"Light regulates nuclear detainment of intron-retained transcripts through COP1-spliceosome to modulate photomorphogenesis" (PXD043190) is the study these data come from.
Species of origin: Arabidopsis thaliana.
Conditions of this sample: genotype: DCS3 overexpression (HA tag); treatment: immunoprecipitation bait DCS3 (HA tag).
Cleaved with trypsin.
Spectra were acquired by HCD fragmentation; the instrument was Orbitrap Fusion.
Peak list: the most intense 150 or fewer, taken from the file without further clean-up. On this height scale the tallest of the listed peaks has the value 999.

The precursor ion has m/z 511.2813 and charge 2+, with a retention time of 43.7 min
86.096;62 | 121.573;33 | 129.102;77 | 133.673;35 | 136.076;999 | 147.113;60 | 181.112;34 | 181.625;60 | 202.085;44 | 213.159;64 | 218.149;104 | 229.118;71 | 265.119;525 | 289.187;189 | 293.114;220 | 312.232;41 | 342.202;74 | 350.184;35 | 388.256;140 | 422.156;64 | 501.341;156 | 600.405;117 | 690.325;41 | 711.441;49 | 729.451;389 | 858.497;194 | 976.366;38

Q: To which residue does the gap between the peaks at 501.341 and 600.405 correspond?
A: Subtraction gives 99.064, which matches the residue mass of valine (V) (99.068).

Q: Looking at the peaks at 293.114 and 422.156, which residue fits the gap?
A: It works out to 129.042, which fits glutamate (E) (residue mass 129.043).

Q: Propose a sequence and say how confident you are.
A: {"YEEVLVAAK": 0.99}

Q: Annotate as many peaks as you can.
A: 86.096: Imm-L/I, 129.102: y1-H2O, 136.076: Imm-Y, 147.113: y1, 213.159: int(VL), 218.149: y2, 229.118: int(EV), 265.119: a2, 289.187: y3, 293.114: b2, 342.202: int(EVL), 388.256: y4, 422.156: b3, 501.341: y5, 600.405: y6, 711.441: y7-H2O, 729.451: y7, 858.497: y8

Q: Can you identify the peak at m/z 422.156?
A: The peak at m/z 422.156 is assigned to b3, which represents the first 3 residues (YEE), charge 1+.